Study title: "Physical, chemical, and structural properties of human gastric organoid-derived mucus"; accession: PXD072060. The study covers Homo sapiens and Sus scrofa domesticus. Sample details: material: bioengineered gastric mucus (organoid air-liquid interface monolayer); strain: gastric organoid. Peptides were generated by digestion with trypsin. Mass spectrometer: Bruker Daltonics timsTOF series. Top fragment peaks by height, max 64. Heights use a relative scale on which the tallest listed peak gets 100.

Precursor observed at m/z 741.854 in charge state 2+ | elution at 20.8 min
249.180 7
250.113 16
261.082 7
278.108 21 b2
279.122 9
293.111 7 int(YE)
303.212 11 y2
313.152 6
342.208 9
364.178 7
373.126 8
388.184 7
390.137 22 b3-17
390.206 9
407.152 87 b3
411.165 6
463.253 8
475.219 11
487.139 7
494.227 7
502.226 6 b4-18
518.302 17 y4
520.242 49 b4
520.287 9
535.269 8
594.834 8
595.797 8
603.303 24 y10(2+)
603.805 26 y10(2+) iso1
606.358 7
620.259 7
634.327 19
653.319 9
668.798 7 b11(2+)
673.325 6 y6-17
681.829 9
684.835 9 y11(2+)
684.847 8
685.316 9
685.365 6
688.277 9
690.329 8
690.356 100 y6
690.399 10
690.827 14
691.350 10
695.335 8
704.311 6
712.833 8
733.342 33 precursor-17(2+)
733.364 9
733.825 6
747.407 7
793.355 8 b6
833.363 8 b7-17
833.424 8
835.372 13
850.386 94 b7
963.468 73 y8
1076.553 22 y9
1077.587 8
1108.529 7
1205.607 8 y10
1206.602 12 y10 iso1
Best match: NYELLC(cam)GDNTRK
Confidence: almost certain, 99%
Modified residues: carbamidomethylation on C6; Molecular formula: C61H99N19O22S; Calculated monoisotopic mass: 1481.6933 Da; Share of listed intensity explained: 64%; Backbone bonds with an ion: 9 of 11; From protein: Serotransferrin (TF, Q29443); Residues: 245-256; Neutral mass: 1481.693 Da